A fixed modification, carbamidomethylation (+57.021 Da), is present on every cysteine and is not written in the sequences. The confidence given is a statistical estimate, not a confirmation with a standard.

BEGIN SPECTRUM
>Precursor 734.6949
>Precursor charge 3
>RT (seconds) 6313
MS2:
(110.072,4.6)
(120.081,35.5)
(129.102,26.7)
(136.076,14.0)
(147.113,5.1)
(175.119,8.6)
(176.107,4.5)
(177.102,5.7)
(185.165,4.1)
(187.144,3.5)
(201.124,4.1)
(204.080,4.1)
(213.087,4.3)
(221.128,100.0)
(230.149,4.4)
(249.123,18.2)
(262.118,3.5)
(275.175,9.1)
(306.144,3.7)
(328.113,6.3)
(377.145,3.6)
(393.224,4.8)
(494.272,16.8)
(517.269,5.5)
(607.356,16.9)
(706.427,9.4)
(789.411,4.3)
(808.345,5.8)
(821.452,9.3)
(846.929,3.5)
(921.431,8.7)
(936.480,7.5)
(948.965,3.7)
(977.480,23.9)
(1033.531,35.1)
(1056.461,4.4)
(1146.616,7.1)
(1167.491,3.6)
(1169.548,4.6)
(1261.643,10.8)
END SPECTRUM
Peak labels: 120.08 (immonium F), 175.12 (y(1)), 213.09 (internal-PD), 221.13 (a(2)), 230.15 (internal-TK), 249.12 (b(2)), 262.12 (internal-FGG), 306.14 (b(3)), 328.11 (internal-PDD), 377.15 (internal-GGFD), 393.22 (y(3)), 494.27 (y(4)), 517.27 (y(9)++), 607.36 (y(5)), 706.43 (y(6)), 789.41 (y(14)++), 821.45 (y(7)), 846.93 (y(15)++), 936.48 (y(8)), 948.97 (y(17)++), 977.48 (y(18)++), 1033.53 (y(9)), 1056.46 (b(10)), 1146.62 (y(10)), 1169.55 (b(11)), 1261.64 (y(11))
Peptide call: TFGGFDSTKDLPDDVITFAR (99%)
PTMs: none
Monoisotopic mass: 2201.0641 Da
Precursor mass error: -0.5 ppm
From protein: Semaphorin-3A (SEMA3A, Q14563)
Protein positions: 385-404
Taxon: Homo sapiens
Neutral mass: 2201.063 Da

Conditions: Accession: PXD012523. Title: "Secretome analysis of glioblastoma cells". Sample organism: Homo sapiens. Sample details: strain: LN308 glioblastoma cell line; material: conditioned medium (secretome); medium: serum-free DMEM; extract: ethanol-precipitated proteins, tryptic digest. Digestion: trypsin. MS/MS on Q Exactive, fragmentation by HCD.